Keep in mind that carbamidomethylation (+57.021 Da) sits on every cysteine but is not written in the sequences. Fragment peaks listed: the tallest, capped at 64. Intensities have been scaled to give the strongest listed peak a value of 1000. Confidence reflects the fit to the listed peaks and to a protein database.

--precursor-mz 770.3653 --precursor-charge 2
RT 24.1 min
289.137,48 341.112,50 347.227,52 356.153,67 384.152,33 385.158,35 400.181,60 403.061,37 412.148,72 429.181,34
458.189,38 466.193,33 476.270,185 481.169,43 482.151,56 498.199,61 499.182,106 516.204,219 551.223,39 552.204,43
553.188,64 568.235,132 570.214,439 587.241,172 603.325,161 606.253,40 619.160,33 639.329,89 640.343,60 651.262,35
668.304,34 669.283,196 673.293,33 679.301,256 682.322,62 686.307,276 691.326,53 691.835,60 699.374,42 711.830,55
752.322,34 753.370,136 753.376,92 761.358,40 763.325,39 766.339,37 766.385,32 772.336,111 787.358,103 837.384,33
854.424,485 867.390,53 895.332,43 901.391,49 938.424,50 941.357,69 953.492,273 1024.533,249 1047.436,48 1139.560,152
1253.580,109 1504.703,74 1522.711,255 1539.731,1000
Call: TGQNDAVTNYEISK (confidence 0.99)
Modifications: none
Molecular formula: C64H102N18O26
Precursor error: -3.4 ppm
Share of listed intensity explained: 65%
From protein: Flagellar M-ring protein (fliF, Q04954)
Neutral mass: 1538.716 Da
Marked peaks: {"347.23": "y3+", "476.27": "y4+", "639.33": "y5+", "753.38": "y6+", "854.42": "y7+", "953.49": "y8+", "1024.53": "y9+", "1139.56": "y10+", "1253.58": "y11+", "691.33": "y12++", "516.20": "b5+", "587.24": "b6+", "686.31": "b7+", "787.36": "b8+", "901.39": "b9+", "837.38": "y7-NH3+", "682.32": "y12-H2O++", "384.15": "b4-NH3+", "498.20": "b5-H2O+", "499.18": "b5-NH3+", "570.21": "b6-NH3+", "668.30": "b7-H2O+", "669.28": "b7-NH3+", "1047.44": "b10-NH3+", "761.36": "parent-H2O++", "1539.73": "parent+", "400.18": "internal NDAV"}

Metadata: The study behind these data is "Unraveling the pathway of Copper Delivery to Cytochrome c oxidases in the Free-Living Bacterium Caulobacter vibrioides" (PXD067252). The biological material was derived from Caulobacter vibrioides NA1000. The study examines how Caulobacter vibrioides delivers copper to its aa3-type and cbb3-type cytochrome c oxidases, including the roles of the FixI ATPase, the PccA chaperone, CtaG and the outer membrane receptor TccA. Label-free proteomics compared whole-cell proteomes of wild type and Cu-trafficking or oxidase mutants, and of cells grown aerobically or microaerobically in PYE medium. Experimental condition: strain: NA1000; material: whole cells. Cleaved with trypsin. Tandem mass spectra were obtained on timsTOF Pro.